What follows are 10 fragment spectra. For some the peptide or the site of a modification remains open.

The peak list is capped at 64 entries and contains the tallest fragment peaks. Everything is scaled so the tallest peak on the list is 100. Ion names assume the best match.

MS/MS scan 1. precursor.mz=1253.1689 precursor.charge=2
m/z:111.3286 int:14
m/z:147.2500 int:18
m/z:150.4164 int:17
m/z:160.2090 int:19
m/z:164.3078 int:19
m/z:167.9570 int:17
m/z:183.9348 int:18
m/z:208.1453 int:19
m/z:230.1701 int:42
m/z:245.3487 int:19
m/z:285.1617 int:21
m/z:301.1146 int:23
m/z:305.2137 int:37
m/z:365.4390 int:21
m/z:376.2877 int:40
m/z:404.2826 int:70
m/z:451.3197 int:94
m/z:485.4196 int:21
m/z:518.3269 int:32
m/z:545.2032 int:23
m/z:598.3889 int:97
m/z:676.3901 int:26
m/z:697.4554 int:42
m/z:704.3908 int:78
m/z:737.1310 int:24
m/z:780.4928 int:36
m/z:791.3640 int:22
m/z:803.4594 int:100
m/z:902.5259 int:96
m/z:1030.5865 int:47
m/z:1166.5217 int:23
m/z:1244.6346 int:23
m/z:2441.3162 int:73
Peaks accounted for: 451.3197 y1, 598.3889 y2, 697.4554 y3, 404.2826 b1, 518.3269 b2, 704.3908 b4, 803.4594 b5, 902.5259 b6, 1030.5865 b7, 780.4928 y4-CH4SO, 376.2877 a1, 301.1146 internal NGE, 305.2137 cleaved tag
Possible identities:
- [TMTpro]-VNGEVVQSSNTNQM[Oxidation]VFK[TMTpro] (near certain)
Elemental formula: C95[13C]14H179N25[15N]4O35S
Intensity explained: 62%
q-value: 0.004

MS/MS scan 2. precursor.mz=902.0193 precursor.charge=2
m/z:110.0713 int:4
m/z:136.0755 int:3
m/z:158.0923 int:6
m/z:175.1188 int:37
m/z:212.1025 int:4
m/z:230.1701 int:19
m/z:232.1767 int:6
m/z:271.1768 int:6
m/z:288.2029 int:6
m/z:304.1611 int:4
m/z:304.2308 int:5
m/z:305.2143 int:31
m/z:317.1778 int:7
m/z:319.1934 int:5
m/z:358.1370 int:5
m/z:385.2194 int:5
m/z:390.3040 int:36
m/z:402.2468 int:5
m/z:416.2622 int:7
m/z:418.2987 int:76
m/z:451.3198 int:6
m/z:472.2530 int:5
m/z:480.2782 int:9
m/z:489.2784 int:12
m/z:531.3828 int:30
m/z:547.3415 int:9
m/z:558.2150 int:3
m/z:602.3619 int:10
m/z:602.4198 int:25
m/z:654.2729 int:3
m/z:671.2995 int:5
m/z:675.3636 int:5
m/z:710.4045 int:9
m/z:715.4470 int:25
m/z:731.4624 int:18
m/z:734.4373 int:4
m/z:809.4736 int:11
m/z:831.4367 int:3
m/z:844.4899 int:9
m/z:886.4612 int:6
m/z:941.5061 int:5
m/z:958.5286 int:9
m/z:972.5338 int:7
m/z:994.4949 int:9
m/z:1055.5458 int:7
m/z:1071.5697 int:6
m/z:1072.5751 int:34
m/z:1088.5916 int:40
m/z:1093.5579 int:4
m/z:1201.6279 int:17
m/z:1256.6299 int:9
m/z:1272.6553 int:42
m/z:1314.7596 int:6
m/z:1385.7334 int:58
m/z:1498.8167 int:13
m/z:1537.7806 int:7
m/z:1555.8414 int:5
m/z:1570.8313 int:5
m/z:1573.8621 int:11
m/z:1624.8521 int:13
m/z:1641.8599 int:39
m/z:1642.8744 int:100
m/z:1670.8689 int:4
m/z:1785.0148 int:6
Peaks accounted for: 175.1188 y1, 288.2029 y2, 402.2468 y3, 489.2784 y4, 602.3619 y5, 715.4470 y6, 844.4899 y7, 958.5286 y8, 1072.5751 y9, 1201.6279 y10, 1272.6553 y11, 1385.7334 y12, 418.2987 b1, 531.3828 b2, 602.4198 b3, 731.4624 b4, 1088.5916 b7, 1314.7596 b9, 158.0923 y1-NH3, 271.1768 y2-NH3, 385.2194 y3-NH3, 472.2530 y4-NH3, 941.5061 y8-NH3, 1055.5458 y9-NH3, 1071.5697 b7-NH3, 1498.8167 b11-NH3, 390.3040 a1, 358.1370 internal ENN, 305.2143 cleaved tag
Possible identities:
- [TMTpro]-LLAENNEIISNIR (near certain)
Elemental formula: C72[13C]7H136N20[15N]2O25
Intensity explained: 62%
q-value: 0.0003

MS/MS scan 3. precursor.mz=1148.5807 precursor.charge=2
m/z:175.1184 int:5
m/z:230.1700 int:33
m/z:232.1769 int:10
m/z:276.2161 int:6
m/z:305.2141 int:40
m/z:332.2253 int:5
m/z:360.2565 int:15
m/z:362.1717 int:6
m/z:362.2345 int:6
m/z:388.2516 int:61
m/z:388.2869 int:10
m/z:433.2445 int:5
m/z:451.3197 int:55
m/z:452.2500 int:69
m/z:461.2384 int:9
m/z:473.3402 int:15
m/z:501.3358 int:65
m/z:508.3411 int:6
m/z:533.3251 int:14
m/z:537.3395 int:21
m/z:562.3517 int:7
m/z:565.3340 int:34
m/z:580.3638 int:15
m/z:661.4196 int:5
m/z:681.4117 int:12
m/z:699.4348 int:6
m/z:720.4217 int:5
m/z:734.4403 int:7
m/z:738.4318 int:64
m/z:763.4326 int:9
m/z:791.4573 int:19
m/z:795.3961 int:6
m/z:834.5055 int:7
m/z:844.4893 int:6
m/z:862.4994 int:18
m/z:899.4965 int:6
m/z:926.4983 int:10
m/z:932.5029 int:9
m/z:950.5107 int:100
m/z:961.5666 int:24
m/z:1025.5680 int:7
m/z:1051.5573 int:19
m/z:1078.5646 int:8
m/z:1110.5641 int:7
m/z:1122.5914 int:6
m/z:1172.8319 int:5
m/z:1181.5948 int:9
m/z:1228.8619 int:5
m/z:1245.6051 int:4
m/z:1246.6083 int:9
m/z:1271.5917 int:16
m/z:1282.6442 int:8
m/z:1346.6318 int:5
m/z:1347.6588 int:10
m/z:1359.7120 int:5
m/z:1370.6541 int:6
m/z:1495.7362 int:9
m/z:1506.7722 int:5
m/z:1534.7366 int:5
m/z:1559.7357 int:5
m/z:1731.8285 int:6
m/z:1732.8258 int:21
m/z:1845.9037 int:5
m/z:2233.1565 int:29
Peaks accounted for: 451.3197 y1, 580.3638 y2, 681.4117 y3, 738.4318 y4, 950.5107 y6, 1051.5573 y7, 1122.5914 y8, 1271.5917 y9, 1370.6541 y10, 1731.8285 y13, 452.2500 b1, 565.3340 b2, 763.4326 b4, 926.4983 b5, 1025.5680 b6, 1245.6051 b8, 562.3517 y2-H2O, 720.4217 y4-H2O, 932.5029 y6-H2O, 501.3358 b2-CH4SO, 699.4348 b4-CH4SO, 862.4994 b5-CH4SO, 961.5666 b6-CH4SO, 1110.5641 b7-CH4SO, 1181.5948 b8-CH4SO, 1282.6442 b9-CH4SO, 537.3395 a2, 362.1717 internal PTY, 461.2384 internal PTYV, 305.2141 cleaved tag
Possible identities:
- [+304.2071]-M[+15.9949]LPTYVC[+45.9877]ATPDGTEK[+304.2071] (very likely)

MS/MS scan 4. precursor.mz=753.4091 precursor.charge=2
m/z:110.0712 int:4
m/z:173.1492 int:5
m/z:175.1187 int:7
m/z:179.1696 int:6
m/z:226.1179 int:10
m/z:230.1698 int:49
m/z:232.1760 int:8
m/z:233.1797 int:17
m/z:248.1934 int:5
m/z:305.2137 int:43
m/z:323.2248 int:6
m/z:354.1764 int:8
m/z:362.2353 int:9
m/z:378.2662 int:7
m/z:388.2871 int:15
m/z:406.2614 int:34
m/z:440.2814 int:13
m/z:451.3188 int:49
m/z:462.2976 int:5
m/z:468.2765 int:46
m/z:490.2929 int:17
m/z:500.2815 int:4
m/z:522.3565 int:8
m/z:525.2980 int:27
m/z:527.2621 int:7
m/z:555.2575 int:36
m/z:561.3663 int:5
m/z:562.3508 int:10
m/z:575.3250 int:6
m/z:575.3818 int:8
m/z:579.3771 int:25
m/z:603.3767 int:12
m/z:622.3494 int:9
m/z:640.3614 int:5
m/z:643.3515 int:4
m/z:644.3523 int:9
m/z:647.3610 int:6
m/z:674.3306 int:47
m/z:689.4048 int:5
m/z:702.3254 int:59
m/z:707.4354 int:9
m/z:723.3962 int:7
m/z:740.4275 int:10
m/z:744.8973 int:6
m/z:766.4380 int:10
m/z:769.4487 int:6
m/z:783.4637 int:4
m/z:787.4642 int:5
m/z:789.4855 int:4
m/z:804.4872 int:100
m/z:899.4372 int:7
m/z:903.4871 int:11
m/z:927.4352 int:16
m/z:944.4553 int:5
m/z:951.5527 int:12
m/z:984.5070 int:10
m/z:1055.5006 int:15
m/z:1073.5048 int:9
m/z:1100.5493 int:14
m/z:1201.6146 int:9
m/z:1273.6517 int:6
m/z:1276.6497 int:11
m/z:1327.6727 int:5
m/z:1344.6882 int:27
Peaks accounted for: 451.3188 y1, 579.3771 y2, 707.4354 y3, 804.4872 y4, 951.5527 y5, 1100.5493 y6, 406.2614 b1, 555.2575 b2, 702.3254 b3, 927.4352 b5, 1055.5006 b6, 561.3663 y2-H2O, 562.3508 y2-NH3, 787.4642 y4-NH3, 378.2662 a1, 527.2621 a2, 674.3306 a3, 899.4372 a5, 744.8973 p-NH3++, 226.1179 internal PQ, 354.1764 internal PQQ, 305.2137 cleaved tag
Possible identities:
- [+304.2071]-TC[+45.9877]FPQQK[+304.2071] (very likely)

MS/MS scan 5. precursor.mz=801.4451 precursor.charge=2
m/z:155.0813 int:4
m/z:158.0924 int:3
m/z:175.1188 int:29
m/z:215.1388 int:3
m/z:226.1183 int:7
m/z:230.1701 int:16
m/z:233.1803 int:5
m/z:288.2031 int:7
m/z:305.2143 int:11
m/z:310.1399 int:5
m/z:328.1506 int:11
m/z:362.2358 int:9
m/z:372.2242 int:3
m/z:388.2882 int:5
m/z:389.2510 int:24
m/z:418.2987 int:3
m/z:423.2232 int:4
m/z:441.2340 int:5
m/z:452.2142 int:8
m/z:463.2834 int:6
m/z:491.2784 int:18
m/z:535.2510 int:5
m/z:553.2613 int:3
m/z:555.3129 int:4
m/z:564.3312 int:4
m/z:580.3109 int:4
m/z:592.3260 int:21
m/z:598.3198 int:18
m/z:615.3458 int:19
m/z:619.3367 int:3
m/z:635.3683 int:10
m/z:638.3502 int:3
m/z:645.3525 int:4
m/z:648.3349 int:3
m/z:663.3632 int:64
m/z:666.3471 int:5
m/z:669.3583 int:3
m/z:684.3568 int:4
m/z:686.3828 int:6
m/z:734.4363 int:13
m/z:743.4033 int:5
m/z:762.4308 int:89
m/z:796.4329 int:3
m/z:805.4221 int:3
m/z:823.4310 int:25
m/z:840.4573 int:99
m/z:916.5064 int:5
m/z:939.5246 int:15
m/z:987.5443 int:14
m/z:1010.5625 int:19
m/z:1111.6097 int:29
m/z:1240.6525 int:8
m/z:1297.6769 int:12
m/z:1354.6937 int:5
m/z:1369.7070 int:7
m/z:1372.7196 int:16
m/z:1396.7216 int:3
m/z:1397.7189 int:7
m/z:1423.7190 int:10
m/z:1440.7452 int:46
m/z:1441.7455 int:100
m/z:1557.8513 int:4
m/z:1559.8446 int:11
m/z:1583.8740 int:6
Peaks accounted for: 175.1188 y1, 288.2031 y2, 389.2510 y3, 615.3458 y5, 686.3828 y6, 743.4033 y7, 840.4573 y8, 939.5246 y9, 1010.5625 y10, 1111.6097 y11, 1240.6525 y12, 362.2358 b1, 491.2784 b2, 592.3260 b3, 663.3632 b4, 762.4308 b5, 916.5064 b7, 987.5443 b8, 158.0924 y1-NH3, 372.2242 y3-NH3, 598.3198 y5-NH3, 669.3583 y6-NH3, 823.4310 y8-NH3, 645.3525 b4-H2O, 463.2834 a2, 564.3312 a3, 635.3683 a4, 734.4363 a5, 155.0813 internal PG, 215.1388 internal TL, 226.1183 internal PGA, 310.1399 internal PET-H2O, 328.1506 internal PET, 441.2340 internal PETL, 452.2142 internal PGAPE, 553.2613 internal PGAPET, 305.2143 cleaved tag
Possible identities:
- [TMTpro]-GETAVPGAPETLR (near certain)
Elemental formula: C63[13C]7H117N17[15N]2O23
Intensity explained: 68%
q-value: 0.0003

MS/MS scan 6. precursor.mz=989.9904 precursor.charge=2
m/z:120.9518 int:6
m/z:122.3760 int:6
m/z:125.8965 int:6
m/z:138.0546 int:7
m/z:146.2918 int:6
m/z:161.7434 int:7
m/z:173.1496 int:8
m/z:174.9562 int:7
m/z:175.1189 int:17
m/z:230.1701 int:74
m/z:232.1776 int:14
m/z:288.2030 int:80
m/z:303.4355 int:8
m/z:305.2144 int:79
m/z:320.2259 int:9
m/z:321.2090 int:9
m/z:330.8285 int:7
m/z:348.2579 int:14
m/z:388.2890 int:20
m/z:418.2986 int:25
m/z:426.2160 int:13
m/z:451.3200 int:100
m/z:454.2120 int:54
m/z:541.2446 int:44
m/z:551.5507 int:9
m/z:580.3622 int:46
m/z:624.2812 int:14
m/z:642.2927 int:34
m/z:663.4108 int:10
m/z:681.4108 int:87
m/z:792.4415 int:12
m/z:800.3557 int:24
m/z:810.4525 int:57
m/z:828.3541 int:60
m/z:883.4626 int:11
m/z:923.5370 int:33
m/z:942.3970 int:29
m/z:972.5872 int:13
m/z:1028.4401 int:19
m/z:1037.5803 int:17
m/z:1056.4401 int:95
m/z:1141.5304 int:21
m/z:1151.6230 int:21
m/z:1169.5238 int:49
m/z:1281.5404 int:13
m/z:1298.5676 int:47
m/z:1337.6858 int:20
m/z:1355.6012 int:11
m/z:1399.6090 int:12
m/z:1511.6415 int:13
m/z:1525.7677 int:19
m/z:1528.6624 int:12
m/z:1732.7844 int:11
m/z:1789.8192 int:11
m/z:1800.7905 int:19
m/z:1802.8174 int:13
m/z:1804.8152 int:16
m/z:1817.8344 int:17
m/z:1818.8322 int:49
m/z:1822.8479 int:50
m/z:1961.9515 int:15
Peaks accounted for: 451.3200 y1, 580.3622 y2, 681.4108 y3, 810.4525 y4, 923.5370 y5, 1037.5803 y6, 1151.6230 y7, 1337.6858 y9, 1525.7677 y11, 454.2120 b1, 541.2446 b2, 642.2927 b3, 828.3541 b5, 942.3970 b6, 1056.4401 b7, 1169.5238 b8, 1298.5676 b9, 1399.6090 b10, 1528.6624 b11, 792.4415 y4-H2O, 624.2812 b3-H2O, 1281.5404 b9-NH3, 1511.6415 b11-NH3, 426.2160 a1, 800.3557 a5, 1028.4401 a7, 1141.5304 a8, 305.2144 cleaved tag
Possible identities:
- [+304.2071]-C[+45.9877]STGENNLETEK[+304.2071] (very likely)

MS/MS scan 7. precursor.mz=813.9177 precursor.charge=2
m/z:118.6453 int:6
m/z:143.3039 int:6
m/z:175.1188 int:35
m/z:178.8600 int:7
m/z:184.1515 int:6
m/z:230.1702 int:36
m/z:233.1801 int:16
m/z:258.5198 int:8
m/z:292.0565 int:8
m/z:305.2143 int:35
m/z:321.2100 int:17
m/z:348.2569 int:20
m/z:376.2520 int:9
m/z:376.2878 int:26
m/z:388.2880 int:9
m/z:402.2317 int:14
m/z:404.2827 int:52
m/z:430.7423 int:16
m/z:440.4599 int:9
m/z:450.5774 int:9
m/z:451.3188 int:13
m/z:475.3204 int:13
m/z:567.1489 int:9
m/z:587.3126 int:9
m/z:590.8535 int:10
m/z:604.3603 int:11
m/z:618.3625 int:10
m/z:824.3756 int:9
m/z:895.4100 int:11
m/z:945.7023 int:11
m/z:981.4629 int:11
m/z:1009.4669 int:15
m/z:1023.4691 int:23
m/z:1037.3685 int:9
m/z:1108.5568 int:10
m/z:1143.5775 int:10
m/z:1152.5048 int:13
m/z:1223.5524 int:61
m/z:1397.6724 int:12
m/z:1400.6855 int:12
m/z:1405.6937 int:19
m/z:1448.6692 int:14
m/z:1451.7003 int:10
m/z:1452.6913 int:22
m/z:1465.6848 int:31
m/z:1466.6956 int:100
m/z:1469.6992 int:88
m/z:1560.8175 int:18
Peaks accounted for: 175.1188 y1, 618.3625 y6, 824.3756 y8, 895.4100 y9, 1023.4691 y10, 1152.5048 y11, 1223.5524 y12, 404.2827 b1, 475.3204 b2, 604.3603 b3, 1009.4669 b7, 1108.5568 b8, 376.2878 a1, 305.2143 cleaved tag
Possible identities:
- [+304.2071]-VAEQAGC[+45.9877]VVSASR (very likely)

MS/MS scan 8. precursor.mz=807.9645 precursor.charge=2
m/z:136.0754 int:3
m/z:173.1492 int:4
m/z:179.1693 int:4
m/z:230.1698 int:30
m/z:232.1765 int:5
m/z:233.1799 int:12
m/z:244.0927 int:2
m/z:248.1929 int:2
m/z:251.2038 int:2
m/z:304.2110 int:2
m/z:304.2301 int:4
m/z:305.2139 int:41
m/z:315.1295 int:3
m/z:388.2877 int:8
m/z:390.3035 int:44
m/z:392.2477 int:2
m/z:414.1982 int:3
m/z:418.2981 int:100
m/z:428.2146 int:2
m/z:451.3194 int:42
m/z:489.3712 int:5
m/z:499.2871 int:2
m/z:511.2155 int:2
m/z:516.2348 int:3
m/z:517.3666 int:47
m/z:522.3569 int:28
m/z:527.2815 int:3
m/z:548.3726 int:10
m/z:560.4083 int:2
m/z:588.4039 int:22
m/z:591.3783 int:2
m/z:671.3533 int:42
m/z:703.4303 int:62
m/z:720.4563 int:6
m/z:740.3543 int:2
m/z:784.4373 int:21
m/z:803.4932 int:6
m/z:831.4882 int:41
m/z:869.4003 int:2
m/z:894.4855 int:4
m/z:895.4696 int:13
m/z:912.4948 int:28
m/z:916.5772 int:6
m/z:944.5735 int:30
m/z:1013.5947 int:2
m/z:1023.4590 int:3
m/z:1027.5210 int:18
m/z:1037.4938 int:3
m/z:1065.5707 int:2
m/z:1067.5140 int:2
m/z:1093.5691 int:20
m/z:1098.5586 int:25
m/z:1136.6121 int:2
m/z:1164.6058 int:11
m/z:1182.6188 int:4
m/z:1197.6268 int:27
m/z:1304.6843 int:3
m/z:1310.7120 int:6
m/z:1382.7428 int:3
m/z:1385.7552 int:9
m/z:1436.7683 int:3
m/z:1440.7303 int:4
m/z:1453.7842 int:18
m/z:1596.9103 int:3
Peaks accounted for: 451.3194 y1, 522.3569 y2, 671.3533 y3, 784.4373 y4, 912.4948 y5, 1027.5210 y6, 1098.5586 y7, 1197.6268 y8, 418.2981 b1, 517.3666 b2, 588.4039 b3, 703.4303 b4, 831.4882 b5, 944.5735 b6, 1093.5691 b7, 1164.6058 b8, 895.4696 y5-NH3, 390.3035 a1, 489.3712 a2, 560.4083 a3, 803.4932 a5, 916.5772 a6, 1065.5707 a7, 1136.6121 a8, 244.0927 internal DQ, 315.1295 internal ADQ, 414.1982 internal VADQ, 428.2146 internal ADQL, 305.2139 cleaved tag
Possible identities:
- [+304.2071]-IVADQLC[+45.9877]AK[+304.2071] (very likely)

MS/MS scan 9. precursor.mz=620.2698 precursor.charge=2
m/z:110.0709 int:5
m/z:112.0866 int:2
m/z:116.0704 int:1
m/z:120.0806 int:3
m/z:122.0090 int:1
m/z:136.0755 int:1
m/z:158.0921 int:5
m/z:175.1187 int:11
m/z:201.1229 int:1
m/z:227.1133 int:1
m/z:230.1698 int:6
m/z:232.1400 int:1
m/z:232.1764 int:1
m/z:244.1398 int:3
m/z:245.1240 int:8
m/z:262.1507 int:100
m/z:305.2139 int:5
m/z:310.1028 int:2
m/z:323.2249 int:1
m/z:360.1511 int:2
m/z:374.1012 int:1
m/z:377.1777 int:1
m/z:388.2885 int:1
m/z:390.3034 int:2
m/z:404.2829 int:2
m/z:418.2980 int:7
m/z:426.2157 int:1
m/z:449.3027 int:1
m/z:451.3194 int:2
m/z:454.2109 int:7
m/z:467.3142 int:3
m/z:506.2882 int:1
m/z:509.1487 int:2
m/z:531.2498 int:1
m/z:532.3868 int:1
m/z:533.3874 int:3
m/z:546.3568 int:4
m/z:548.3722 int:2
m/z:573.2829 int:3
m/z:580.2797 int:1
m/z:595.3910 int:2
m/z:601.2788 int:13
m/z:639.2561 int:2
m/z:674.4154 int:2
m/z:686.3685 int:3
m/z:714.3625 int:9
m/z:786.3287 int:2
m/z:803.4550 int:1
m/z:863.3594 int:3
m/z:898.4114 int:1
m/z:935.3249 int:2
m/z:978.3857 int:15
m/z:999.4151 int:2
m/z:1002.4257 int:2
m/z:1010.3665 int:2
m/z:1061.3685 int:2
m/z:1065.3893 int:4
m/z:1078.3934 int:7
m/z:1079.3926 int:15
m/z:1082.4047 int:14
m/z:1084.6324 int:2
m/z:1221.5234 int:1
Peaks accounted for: 175.1187 y1, 262.1507 y2, 377.1777 y3, 639.2561 y5, 786.3287 y6, 454.2109 b1, 601.2788 b2, 714.3625 b3, 863.3594 b4, 978.3857 b5, 158.0921 y1-NH3, 244.1398 y2-H2O, 245.1240 y2-NH3, 360.1511 y3-NH3, 509.1487 y4-NH3, 426.2157 a1, 573.2829 a2, 686.3685 a3, 112.0866 Imm-R-NH3, 120.0806 Imm-F, 305.2139 cleaved tag
Possible identities:
- [+304.2071]-C[+45.9877]FIC[+45.9877]DSR (toss-up)
- [+304.2071]-C[+45.9877]FLC[+45.9877]DSR (toss-up)
These differ only by I and L, which have the same mass.

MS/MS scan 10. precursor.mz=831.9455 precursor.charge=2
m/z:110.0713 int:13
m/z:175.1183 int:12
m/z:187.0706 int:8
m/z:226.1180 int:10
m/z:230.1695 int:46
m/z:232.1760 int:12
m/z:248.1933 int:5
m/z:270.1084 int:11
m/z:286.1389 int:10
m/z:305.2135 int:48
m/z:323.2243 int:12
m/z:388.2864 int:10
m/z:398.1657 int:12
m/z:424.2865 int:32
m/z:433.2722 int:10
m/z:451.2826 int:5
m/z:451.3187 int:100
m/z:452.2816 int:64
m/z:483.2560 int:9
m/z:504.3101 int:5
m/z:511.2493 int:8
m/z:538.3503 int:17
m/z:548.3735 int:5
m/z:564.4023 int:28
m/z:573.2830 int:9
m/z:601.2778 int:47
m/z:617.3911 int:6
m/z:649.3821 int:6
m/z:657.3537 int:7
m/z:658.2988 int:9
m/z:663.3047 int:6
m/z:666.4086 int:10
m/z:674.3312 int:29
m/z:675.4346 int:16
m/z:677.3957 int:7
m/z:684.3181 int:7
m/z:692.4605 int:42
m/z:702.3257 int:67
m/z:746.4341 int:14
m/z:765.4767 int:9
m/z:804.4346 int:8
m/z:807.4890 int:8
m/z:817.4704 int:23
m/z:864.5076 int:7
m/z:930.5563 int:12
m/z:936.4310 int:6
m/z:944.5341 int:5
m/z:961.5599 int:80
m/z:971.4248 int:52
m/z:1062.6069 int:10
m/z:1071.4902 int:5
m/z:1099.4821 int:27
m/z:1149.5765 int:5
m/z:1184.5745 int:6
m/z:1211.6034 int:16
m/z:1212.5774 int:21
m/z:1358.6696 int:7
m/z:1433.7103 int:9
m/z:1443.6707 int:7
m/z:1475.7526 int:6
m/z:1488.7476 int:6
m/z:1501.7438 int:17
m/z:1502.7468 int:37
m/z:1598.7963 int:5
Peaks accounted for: 451.3187 y1, 564.4023 y2, 692.4605 y3, 807.4890 y4, 864.5076 y5, 961.5599 y6, 1062.6069 y7, 1211.6034 y8, 452.2816 b1, 601.2778 b2, 702.3257 b3, 971.4248 b6, 1099.4821 b7, 1212.5774 b8, 675.4346 y3-NH3, 944.5341 y6-NH3, 684.3181 b3-H2O, 424.2865 a1, 573.2830 a2, 674.3312 a3, 1071.4902 a7, 1184.5745 a8, 270.1084 internal PGD, 398.1657 internal PGDQ, 511.2493 internal PGDQI, 305.2135 cleaved tag
Possible identities:
- [+304.2071]-FC[+45.9877]TPGDQIK[+304.2071] (very likely)

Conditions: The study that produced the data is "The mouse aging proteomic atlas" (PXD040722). The sample was obtained from Mus musculus. Proteolytic enzyme: trypsin. Instrument = Orbitrap Fusion Lumos.